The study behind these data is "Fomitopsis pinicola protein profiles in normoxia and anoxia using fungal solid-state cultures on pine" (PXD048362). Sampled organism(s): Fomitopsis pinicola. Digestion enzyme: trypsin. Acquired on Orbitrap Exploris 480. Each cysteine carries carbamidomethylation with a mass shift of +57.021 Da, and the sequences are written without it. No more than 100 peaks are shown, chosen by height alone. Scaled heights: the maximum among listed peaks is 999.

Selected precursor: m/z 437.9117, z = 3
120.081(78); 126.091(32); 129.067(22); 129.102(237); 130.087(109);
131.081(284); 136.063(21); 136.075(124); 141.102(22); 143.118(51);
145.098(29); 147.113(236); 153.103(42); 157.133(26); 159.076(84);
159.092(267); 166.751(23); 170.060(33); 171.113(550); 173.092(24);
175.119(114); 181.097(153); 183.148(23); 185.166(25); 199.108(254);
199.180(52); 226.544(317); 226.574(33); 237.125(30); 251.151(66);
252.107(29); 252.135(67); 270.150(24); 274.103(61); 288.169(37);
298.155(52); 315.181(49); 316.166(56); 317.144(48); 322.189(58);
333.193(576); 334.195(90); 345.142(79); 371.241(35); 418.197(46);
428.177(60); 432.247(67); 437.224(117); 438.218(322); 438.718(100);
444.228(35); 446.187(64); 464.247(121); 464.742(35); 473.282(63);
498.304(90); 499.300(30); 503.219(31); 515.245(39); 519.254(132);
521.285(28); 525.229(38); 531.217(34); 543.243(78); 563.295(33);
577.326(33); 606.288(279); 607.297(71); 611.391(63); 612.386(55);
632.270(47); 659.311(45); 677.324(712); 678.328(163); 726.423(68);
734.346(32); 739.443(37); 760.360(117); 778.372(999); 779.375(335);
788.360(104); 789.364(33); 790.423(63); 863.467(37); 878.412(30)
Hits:
* SALLHNIQIM(+15.99)R, probability 0.90
Formula: C56H98N18O16S
Error: +0.3 ppm
Share of listed intensity explained: 10%
Backbone bonds with an ion: 5 of 10
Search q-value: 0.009
Observed mass: 1310.713 Da
Residues the ladder does not order: S1-A2, N6-I7, Q8-M10
Peaks accounted for: a2+ 131.08, b2+ 159.08, y1+ 175.12, y3-CH4SO+ 371.24, y7-CH4SO++ 432.25, y7++ 464.25, y4-CH4SO+ 499.30, y4+ 563.30, y9++ 577.33, y5-CH4SO+ 612.39, y6-CH4SO+ 726.42, y6+ 790.42
Probable co-eluting peptide: IREVIQVQGIR (3+, m/z 437.60): y4+ 473.28, b4+ 498.30, b5+ 611.39, b6+ 739.44